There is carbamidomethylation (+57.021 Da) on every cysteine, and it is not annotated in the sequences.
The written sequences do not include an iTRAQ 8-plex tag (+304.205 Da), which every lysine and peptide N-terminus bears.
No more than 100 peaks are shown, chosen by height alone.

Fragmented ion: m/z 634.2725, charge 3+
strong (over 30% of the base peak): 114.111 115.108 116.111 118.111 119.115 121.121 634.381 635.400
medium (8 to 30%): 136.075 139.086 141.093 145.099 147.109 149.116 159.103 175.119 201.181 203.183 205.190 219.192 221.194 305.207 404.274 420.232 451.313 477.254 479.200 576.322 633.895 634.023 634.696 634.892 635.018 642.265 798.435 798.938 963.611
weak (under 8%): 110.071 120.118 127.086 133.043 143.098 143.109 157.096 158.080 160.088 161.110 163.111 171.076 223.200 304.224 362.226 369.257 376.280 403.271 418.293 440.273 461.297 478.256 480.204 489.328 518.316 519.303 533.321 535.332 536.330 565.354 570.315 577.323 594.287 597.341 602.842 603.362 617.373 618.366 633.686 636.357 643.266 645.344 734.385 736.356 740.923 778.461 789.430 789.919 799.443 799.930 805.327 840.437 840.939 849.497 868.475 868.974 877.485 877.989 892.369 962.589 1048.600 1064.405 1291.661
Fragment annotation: 114.111 -> tag reporter, 115.108 -> tag reporter, 116.111 -> tag reporter, 118.111 -> tag reporter, 119.115 -> tag reporter, 120.118 -> tag reporter, 121.121 -> tag reporter, 133.043 -> imm. C(cam), 136.075 -> imm. Y, 175.119 -> y1, 362.226 -> b1, 477.254 -> b2, 478.256 -> b2 M+1, 479.200 -> y4, 480.204 -> y4 M+1, 576.322 -> b3, 577.323 -> b3 M+1, 642.265 -> y5, 643.266 -> y5 M+1, 736.356 -> b4, 805.327 -> y6, 892.369 -> y7, 1064.405 -> y9
Leading candidate: GDVCTGN(+0.98)SYYGCSR
P(correct): 98%
Modified residues: deamidation on N7
Calculated monoisotopic mass: 1899.8034 Da
Error: -4.1 ppm
Share of listed intensity explained: 39%
Bond coverage: 10 of 13
Precursor neutral mass: 1899.796 Da
Order taken from the database: G6-N7, G11-S13

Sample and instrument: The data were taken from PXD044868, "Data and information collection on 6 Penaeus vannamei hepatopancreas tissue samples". The sample originates from Penaeus vannamei. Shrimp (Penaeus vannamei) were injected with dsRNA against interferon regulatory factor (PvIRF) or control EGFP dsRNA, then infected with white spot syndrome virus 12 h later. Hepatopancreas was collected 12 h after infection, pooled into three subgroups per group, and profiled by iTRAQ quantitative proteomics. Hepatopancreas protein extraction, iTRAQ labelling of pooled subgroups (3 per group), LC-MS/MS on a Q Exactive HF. Recorded for this sample: material: hepatopancreas; treatment: white spot syndrome virus infection; time: 12 h post infection. Proteolysis: trypsin. The instrument was Q Exactive HF.